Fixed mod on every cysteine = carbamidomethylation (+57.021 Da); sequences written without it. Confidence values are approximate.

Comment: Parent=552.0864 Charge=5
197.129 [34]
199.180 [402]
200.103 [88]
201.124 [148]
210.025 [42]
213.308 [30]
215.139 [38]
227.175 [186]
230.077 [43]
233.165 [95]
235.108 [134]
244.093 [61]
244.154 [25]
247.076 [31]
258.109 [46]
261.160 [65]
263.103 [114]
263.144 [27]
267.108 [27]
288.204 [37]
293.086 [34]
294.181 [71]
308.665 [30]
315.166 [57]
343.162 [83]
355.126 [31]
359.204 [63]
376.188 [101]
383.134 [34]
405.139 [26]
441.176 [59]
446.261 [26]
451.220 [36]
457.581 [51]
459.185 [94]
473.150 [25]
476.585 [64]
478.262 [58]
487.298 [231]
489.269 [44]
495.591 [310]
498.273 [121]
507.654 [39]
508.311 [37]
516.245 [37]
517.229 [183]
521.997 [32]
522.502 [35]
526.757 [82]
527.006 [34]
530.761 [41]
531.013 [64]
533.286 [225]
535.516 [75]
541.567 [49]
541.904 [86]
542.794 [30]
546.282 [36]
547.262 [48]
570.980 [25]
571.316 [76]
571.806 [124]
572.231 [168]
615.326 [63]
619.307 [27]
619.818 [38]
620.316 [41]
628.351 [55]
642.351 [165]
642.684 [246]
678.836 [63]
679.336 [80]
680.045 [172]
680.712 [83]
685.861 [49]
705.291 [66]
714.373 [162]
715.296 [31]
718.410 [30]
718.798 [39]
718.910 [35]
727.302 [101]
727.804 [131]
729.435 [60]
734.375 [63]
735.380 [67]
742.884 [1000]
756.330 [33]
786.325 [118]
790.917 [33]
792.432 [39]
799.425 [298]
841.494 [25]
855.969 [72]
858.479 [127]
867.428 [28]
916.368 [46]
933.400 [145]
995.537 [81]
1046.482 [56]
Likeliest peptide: AQENEVDFILLGGDLFHENKPSRK 99%
Elemental formula: C122H190N34O39; Calculated mass: 2755.3929 Da; Mass error: +1.0 ppm; Matched intensity: 59%; Source protein: Double-strand break repair protein MRE11 (MRE11, P49959); Residues: 47-70; Observed mass: 2755.396 Da
Identified fragments:
199.180  int IL-CO
200.103  b2
227.175  int IL
230.077  int GGD
233.165  int FI-CO
235.108  int DF-CO
244.093  int EN
244.154  y4(2+)
258.109  int QE
261.160  int FI
263.103  int DF
267.108  int HE
343.162  int NEV
376.188  int DFI
457.581  y11(3+)
476.585  y12(3+)
487.298  y4
489.269  y8-H2O(2+)
495.591  y13(3+)
498.273  y8(2+)
533.286  y14(3+)
570.980  y15(3+)
571.806  y9(2+)
572.231  b5
628.351  y10(2+)
685.861  y11(2+)
714.373  y12(2+)
729.435  y6
734.375  y13-NH3(2+)
742.884  y13(2+)
786.325  b7
790.917  y14-NH3(2+)
799.425  y14(2+)
855.969  y15(2+)
858.479  y7
916.368  b8-NH3
933.400  b8
995.537  y8
1046.482  b9

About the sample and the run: The material is from Homo sapiens. The sample: material: purified recombinant MRN complex with ATM and DNA; strain: Expi293F (expression host); treatment: BS3 crosslinking with 80 bp dsDNA, ATP and ATM; extract: in-gel trypsin digest. Digest: trypsin. Measured on Orbitrap Exploris 480. These are deconvoluted peaks, so an ion of higher charge, the precursor included, can appear at its 1+ m/z.